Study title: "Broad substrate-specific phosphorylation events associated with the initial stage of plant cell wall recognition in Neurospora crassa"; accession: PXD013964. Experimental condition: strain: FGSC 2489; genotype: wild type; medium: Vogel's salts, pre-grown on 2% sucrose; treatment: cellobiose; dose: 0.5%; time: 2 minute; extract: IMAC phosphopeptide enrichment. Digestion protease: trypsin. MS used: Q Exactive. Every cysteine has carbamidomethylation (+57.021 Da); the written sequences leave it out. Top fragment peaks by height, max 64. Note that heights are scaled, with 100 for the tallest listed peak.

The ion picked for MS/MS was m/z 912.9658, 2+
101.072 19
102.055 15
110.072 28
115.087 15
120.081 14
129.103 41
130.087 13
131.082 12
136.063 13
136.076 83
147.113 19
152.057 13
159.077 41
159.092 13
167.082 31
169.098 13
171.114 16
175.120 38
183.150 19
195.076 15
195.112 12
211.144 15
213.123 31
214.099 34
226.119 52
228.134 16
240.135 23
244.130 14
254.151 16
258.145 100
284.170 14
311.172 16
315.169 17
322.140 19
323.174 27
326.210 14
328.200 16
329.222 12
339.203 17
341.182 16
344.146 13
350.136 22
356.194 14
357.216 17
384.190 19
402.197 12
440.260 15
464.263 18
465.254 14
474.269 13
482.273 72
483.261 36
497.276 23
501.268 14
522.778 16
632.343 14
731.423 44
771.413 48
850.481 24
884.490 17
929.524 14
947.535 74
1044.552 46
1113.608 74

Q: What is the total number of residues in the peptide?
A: Number of residues: 18.

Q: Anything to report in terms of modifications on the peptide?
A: Yes, modified as follows: phosphorylation on S9.

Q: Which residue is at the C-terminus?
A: That is lysine (K).

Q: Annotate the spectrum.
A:
147.11: y1 +K
284.17: y2 +H
482.27: y4 +PT
850.48: y8
947.54: y9 +P
474.27: y9^2+
159.08: b2 +SA
258.15: b3 +V
357.22: b4 +V
501.27: b6 +GS
129.10: y1-H2O
130.09: y1-NH3
464.26: y4-H2O
929.52: y9-H2O
1113.61: y11-H3PO4
240.14: b3-H2O
339.20: b4-H2O
483.26: b6-H2O
131.08: a2
329.22: a4
226.12: internal VGS-H2O
244.13: internal VGS
110.07: immonium H

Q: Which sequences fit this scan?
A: SAVVGSLPS[+79.9663]PPASLPTHK, 99%

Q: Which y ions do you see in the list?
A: y1, y2, y4, y8 and y9.

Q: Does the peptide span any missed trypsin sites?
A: Count: 0.

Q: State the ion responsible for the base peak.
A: The annotation at m/z 258.145 is b3, which stands for the first 3 residues (SAV), charge 1+.

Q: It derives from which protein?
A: C2H2-type domain-containing protein (NCU00073, Q7RX77), residues 104 to 121.